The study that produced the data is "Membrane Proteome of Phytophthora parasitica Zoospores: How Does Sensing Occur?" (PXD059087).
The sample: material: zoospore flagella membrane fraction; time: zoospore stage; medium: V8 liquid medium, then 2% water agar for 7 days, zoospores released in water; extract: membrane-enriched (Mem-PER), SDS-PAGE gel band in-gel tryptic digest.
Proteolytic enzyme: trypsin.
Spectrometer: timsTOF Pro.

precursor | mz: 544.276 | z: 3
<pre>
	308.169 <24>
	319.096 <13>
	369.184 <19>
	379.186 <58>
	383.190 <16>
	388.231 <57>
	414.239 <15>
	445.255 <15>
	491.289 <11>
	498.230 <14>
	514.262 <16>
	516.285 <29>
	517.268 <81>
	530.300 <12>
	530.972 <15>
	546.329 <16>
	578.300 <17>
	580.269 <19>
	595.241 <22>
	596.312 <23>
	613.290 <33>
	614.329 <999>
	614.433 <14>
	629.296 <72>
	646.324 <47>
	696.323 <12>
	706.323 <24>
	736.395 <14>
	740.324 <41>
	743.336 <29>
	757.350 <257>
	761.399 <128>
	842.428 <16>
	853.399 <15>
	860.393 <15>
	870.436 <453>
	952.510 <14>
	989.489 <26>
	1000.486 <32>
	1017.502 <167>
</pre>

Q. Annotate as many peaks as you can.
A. {"b3-NH3+": 369.184, "y4+": 388.231, "b4+": 514.262, "y5+": 517.268, "y6-H2O+": 596.312, "b10-H2O++": 613.290, "y6+": 614.329, "b5+": 629.296, "b6-NH3+": 740.324, "b6+": 757.350, "y7+": 761.399, "b7-NH3+": 853.399, "b7+": 870.436, "b8-NH3+": 1000.486, "b8+": 1017.502}

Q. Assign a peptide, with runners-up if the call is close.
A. KEQQDQLFPEGVGR
Conf.: near certain, 99%
Runners-up: none close

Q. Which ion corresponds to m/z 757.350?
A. The ion b6+ gives the peak at m/z 757.350; it corresponds to the first 6 residues (KEQQDQ), charge 1+.

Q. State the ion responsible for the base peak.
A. At m/z 614.329: y6+, corresponding to the last 6 residues (PEGVGR), charge 1+.